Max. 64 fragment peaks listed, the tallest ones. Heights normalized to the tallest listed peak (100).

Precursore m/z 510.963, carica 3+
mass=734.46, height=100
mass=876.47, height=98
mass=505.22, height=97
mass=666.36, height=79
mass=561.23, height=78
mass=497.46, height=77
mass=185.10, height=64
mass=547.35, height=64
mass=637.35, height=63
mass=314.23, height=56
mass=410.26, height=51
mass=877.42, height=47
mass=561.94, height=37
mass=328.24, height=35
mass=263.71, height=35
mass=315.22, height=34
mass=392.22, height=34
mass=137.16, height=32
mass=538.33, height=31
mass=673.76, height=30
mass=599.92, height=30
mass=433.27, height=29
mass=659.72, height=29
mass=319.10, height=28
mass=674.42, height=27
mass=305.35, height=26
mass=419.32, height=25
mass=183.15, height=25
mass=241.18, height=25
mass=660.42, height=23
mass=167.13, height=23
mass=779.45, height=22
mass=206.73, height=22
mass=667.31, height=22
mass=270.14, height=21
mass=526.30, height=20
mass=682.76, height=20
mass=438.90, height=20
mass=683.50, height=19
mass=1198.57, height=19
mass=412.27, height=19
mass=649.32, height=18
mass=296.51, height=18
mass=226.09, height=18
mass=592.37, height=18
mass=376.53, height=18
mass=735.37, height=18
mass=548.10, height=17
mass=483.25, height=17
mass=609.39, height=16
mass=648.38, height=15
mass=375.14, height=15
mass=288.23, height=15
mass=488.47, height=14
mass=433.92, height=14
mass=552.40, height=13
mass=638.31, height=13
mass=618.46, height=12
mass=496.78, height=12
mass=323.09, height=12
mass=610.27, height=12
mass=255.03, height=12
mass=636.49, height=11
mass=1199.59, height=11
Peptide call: R(+10)R(+10)PPQPIQQPQR(+10) - 0.99
From protein: Disintegrin and metalloproteinase domain-containing protein 10 (ADAM10, O14672); Location: 723-734; Species: Homo sapiens; Observed mass: 1529.867 Da
Ion assignments:
ion	m/z
b6-H2O	734.46
y7	876.47
precursor-H2O(3+)	505.22
y5	666.36
b9(2+)	561.23
b8(2+)	497.46
y1	185.10
b5-H2O	637.35
y3	410.26
y7 isotope	877.42
b5(2+)	328.24
y3-H2O	392.22
y4	538.33
b11(2+)	673.76
y10(2+)	599.92
b7(2+)	433.27
y1-H2O or b2(2+)	167.13
y6	779.45
y5 isotope	667.31
y11(2+)	682.76
y7(2+)	438.90
y10	1198.57
b3-H2O	412.27
y5-NH3	649.32
b6-H2O isotope	735.37
y5-H2O	648.38
b8-H2O(2+)	488.47
b9-H2O(2+)	552.40
b5-H2O isotope	638.31
y10 isotope	1199.59

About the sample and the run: The origin of the sample is Homo sapiens. Recorded on Orbitrap Fusion. Low-resolution MS/MS; allow 0.5 m/z on fragment masses.